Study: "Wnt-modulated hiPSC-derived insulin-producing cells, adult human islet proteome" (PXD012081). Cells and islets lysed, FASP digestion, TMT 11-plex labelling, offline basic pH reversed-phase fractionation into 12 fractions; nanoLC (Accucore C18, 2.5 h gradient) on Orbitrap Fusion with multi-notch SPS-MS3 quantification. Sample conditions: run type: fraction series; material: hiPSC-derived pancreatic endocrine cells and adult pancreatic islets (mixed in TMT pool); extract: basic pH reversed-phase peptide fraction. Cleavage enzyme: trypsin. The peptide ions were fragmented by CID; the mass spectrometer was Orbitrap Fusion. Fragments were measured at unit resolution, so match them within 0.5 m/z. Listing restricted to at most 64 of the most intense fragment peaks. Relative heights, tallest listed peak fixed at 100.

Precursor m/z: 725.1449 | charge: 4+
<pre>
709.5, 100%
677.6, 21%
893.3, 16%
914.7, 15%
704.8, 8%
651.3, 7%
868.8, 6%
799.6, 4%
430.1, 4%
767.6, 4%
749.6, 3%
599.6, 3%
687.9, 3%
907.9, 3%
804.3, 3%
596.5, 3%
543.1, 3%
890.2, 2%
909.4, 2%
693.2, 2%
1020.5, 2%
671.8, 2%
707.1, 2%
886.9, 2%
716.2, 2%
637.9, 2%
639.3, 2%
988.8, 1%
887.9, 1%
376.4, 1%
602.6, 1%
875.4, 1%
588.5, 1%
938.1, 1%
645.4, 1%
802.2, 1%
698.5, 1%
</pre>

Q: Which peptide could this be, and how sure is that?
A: [TMT6plex]-SLAK[TMT6plex]PETDK[TMT6plex]EQDSEM[Oxidation]EK[TMT6plex] 98%

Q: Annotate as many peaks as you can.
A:
mz,ion
799.6,y9++
1020.5,y13++
543.1,b6++
677.6,b12+++